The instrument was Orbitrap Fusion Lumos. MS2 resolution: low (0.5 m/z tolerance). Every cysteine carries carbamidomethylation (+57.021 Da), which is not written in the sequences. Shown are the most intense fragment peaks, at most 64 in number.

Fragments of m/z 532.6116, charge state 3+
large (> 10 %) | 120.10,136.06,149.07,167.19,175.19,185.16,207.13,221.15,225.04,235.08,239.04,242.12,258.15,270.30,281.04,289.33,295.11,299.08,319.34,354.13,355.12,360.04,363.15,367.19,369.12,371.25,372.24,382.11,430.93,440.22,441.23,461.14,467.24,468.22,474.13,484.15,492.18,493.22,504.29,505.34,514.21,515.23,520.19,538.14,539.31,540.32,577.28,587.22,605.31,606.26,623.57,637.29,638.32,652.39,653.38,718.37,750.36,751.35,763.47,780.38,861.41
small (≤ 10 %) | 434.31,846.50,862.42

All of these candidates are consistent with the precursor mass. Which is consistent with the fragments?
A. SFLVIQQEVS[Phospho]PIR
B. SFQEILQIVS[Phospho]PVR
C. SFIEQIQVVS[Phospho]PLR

Best fit: B
Matched fragment ions of the b and y series: 3 for A, 13 for B and 7 for C.

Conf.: 99%
Annotated peaks:
120.10,F immonium
175.19,y1
207.13,a2
235.08,b2
319.34,y5 2+
363.15,b3
371.25,y3
372.24,y3 13C
440.22,y4-H3PO4 or y7 2+
492.18,b4
493.22,b4 13C
520.19,y4-H2O
538.14,y4
539.31,y5-H3PO4
540.32,y5-H3PO4 13C
577.28,a5
587.22,b5-H2O
605.31,b5
606.26,b5 13C
637.29,y5
638.32,y5 13C
718.37,b6
750.36,y6
751.35,y6 13C
846.50,b7
861.41,y7-NH3
862.42,y7-NH3 13C